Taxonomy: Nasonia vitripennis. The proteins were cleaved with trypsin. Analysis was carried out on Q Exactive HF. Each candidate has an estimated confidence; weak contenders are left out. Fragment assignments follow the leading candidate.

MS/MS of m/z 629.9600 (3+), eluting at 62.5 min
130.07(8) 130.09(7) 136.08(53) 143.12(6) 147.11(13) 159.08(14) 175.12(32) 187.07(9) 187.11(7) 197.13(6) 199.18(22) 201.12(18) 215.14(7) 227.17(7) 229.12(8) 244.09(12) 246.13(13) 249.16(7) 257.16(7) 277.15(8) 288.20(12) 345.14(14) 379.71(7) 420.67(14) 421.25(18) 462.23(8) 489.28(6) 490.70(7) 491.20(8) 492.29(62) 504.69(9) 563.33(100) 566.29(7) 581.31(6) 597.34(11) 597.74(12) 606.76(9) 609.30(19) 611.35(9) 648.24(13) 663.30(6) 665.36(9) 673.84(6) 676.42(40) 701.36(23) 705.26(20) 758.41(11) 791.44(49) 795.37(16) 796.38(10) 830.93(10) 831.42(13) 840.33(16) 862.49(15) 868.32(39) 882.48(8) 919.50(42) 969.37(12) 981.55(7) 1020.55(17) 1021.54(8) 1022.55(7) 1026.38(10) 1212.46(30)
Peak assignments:
175.12 → y1 +R
421.25 → y3 +FV
492.29 → y4 +A
563.33 → y5 +A
676.42 → y6 +L
791.44 → y7 +D
862.49 → y8 +A
919.50 → y9 +G
1020.55 → y10 +T
648.24 → b5
705.26 → b6 +G
868.32 → b7 +Y
969.37 → b8 +T
1212.46 → b11 +GAD
257.16 → y2-NH3
504.69 → b9-H2O 2+
840.33 → a7
159.08 → int TG
187.07 → int EG
201.12 → int DL-CO
229.12 → int DL
244.09 → int GAD
345.14 → int TGAD
136.08 → immonium Y
What it could be:
1. SDRC(+57.02)EGYTGADLAAFVR, almost certain, 99%
Molecular formula: C79H122N24O28S
Matched intensity: 62%
Observed mass: 1886.858 Da
Residues whose order the peaks leave open: S1-E5, F15-V16